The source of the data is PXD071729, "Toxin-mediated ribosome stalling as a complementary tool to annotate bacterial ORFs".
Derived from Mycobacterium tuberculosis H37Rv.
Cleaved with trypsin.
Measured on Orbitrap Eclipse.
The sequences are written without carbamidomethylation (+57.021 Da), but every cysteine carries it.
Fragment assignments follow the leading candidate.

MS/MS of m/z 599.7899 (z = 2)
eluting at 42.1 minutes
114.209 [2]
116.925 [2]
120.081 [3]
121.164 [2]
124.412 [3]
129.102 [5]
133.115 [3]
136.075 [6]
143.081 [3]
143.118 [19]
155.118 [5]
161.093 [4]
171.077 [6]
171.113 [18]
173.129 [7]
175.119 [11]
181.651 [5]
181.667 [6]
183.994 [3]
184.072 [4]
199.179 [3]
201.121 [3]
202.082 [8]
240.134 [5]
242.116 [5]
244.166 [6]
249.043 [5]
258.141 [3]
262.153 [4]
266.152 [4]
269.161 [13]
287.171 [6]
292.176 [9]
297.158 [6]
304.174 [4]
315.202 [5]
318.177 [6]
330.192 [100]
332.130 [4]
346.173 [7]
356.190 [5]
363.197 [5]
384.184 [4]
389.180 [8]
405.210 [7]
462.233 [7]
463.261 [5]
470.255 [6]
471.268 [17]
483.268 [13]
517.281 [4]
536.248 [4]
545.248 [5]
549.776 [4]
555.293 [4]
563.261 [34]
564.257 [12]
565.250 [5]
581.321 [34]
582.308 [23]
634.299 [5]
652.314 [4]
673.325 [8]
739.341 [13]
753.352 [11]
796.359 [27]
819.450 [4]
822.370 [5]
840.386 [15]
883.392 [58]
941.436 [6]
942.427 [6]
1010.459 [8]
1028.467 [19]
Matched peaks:
y(1) +R 175.119
y(2) +S 262.153
y(3) +T 363.197
y(5) +AW(+31.99) 652.314
y(6) +T 753.352
y(7) +S 840.386
y(8) +T 941.436
y(9) +S 1028.467
b(2) +VA 171.113
b(3) +S 258.141
y(3)-NH3 346.173
y(4)-H2O 563.261
y(5)-H2O 634.299
y(7)-H2O 822.370
y(9)-H2O 1010.459
b(3)-H2O 240.134
a(2) 143.118
Potential peptides:
1. VASTSTAW(+31.99)TSR (highly likely)
Elemental formula: C49H79N15O20
From protein: Phosphoribosylformylglycinamidine synthase subunit PurQ (purQ, P9WHL5)
Protein positions: 120-130
Protein's organism: Mycobacterium tuberculosis
Order not shown by the fragments: V1-A2, A7-W8